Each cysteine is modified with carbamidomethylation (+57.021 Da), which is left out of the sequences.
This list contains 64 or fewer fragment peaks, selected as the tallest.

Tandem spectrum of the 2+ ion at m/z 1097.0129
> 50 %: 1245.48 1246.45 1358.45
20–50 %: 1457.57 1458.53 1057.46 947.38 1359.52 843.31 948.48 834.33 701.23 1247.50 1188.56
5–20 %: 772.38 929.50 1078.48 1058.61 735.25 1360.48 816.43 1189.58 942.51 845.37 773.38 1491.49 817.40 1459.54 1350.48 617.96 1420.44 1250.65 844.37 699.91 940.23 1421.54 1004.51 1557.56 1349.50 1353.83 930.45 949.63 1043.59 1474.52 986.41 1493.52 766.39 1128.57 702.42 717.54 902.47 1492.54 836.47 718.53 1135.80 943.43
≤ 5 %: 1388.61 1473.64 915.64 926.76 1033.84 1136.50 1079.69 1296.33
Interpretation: AGYTDQVVIGMDVAASEFYR via the M+1 peak (favoured)
Observed mass: 2192.011 Da (M+1 peak)
Peak annotations:
701.23,y5+
702.42,y5+ iso1
735.25,b7+
772.38,y6+
773.38,y6+ iso1
816.43,b8-H2O+
834.33,b8+
843.31,y7+
844.37,y7+ iso1
929.50,b9-H2O+
942.51,y8+
943.43,y8+ iso1
947.38,b9+
948.48,b9+ iso1
986.41,b10-H2O+
1004.51,b10+
1057.46,y9+
1058.61,y9+ iso1
1188.56,y10+
1189.58,y10+ iso1
1245.48,y11+
1246.45,y11+ iso1
1349.50,b13+
1358.45,y12+
1359.52,y12+ iso1
1457.57,y13+
1458.53,y13+ iso1
1473.64,b15-H2O+
1474.52,b15-NH3+

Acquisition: The sample derives from Rattus norvegicus. Retina proteins trypsin-digested, C18 cleanup; nanoLC (bioZen Peptide XB-C18, 15 cm, 100 min gradient) on LTQ Orbitrap Velos Pro, data-dependent acquisition, Orbitrap MS1 at 60,000, ion-trap CID MS/MS; label-free spectral counting. Proteins were cut into peptides with trypsin. MS/MS acquired on LTQ Orbitrap Velos. Fragment masses are of low resolution, good to about 0.5 m/z.